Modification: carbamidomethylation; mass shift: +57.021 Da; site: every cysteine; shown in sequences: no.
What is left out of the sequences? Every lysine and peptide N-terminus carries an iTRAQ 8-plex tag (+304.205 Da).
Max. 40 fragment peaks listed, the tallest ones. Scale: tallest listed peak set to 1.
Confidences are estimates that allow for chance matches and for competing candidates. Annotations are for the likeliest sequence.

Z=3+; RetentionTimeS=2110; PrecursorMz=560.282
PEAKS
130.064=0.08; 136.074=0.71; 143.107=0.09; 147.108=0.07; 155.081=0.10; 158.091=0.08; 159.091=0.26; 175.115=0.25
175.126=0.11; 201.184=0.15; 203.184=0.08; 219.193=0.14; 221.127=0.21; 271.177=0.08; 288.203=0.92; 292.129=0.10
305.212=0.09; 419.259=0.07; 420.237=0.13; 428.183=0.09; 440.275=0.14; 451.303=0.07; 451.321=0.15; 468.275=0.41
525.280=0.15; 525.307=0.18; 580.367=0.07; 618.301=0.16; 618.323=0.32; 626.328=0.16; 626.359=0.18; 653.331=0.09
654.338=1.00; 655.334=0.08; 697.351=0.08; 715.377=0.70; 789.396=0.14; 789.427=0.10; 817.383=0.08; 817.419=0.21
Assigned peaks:
  654.338 b3
  288.203 y2
  136.074 imm Y
  715.377 y7
  468.275 b1
  618.323 y6
  817.419 b4
  525.307 b2
  440.275 a1
  155.081 int(PG)
  305.212 tag ion
  158.091 y1-NH3
  271.177 y2-NH3
  697.351 y7-H2O
Best candidate: YGEYFPGTGDLR - 99%
Formula: C70[13C]7H111N18[15N]O23
Monoisotopic mass: 1677.8305 Da
Bond coverage: 7 of 11
Order not shown by the fragments: G7-D10, L11-R12

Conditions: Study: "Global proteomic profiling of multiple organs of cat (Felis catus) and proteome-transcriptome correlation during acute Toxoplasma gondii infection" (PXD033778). Sample source (organism): Felis catus. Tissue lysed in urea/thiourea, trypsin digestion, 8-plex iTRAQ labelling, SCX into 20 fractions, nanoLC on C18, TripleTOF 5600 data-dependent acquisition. Sample details: time: 7 days post-infection. Protease used: trypsin. MS instrument: TripleTOF 5600.